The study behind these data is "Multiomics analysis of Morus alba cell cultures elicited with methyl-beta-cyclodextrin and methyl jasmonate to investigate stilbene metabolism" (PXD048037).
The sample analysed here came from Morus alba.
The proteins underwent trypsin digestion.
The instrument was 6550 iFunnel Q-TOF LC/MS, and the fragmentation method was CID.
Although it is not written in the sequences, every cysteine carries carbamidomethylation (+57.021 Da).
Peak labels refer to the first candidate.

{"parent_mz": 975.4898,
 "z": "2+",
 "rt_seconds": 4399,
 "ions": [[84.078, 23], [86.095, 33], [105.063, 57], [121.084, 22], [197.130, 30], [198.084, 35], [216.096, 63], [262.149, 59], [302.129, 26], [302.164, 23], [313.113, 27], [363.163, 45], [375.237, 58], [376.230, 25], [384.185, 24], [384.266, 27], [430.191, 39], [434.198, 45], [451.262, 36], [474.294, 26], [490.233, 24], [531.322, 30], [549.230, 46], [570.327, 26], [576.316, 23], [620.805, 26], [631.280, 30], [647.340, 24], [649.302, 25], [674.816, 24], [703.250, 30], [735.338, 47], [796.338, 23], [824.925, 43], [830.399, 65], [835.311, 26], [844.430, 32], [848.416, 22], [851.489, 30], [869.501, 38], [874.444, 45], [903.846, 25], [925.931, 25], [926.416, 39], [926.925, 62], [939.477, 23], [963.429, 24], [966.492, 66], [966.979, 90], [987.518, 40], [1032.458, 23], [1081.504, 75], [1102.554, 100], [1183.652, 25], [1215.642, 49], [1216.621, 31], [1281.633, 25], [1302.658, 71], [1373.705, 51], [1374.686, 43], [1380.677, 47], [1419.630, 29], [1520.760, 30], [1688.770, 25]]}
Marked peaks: 262.149 [y2]; 375.237 [y3]; 531.322 [y5]; 874.444 [y8]; 987.518 [y9]; 1102.554 [y10]; 1215.642 [y11]; 1302.658 [y12]; 1373.705 [y13]; 1520.760 [y14]; 824.925 [y15++]; 925.931 [y17++]; 302.129 [b3]; 430.191 [b4]; 735.338 [b7]; 848.416 [b8]; 963.429 [b9]; 1419.630 [b13]; 631.280 [b6-NH3]; 830.399 [b8-H2O]; 966.492 [precursor-H2O++]; 966.979 [precursor-NH3++]; 198.084 [SQ-H2O internal]; 216.096 [SQ internal]; 363.163 [SQF internal]; 434.198 [SQFA internal]; 86.095 [imm. L/I]
First choice: VDSQFASLDLNNDGVLSR - confident, 99%
Error: +8.2 ppm
Matched intensity: 52%
Cleavages seen: 12 of 17
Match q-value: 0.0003
Order not shown by the fragments: D2-S3, N11-D13, G14-V15, S17-R18